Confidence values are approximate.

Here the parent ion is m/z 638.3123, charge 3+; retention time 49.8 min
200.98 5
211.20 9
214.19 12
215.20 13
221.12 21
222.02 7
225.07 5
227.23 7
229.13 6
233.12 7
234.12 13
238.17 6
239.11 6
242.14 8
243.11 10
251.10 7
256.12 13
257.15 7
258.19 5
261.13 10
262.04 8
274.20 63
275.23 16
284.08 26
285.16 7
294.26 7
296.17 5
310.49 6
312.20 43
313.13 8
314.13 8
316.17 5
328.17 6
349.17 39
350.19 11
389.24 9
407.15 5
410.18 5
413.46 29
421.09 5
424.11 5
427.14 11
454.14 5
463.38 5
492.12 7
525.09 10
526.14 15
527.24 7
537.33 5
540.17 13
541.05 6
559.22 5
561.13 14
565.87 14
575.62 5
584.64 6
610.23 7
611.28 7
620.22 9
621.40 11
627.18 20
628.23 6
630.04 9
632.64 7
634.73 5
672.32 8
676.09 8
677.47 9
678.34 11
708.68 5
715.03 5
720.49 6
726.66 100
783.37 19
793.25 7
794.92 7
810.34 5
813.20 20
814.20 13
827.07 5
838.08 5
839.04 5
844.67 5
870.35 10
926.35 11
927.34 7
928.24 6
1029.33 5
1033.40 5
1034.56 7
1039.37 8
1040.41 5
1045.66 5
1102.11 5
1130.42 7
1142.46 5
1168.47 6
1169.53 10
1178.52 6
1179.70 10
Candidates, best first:
- GYQIPWELLHDGDDVR - secure
Modifications: none; Calculated mass: 1911.9115 Da; Precursor error: +1.9 ppm; Neutral mass: 1911.915 Da; Order not fixed by the main ion series: G1-Y2, G12-D13
Annotated peaks: y(12)(2+) 726.66 | y(2) 274.20 | b(3) 349.17 | b(2) 221.12 | y(7) 813.20 | y(13)(2+) 783.37 | y(5) 561.13 | y(2)-H2O 256.12 | y(7)+i 814.20 | b(3)+i 350.19 | y(8) 926.35 | b(15)(2+) 870.35 | y(3) 389.24 | y(6) 676.09 | y(9) 1039.37 | y(8)+i 927.34 | y(10) 1168.47 | b(5) 559.22 | y(9)+i 1040.41

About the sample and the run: Source organism: Bacillus subtilis subsp. subtilis NCIB 3610 = ATCC 6051 = DSM 10. Experimental condition: strain: NCIB 3610; material: pellicle biofilm cells; time: 32 h. enzyme=trypsin. Fragmentation type: HCD. Expect fragment mass errors of up to 0.5 m/z.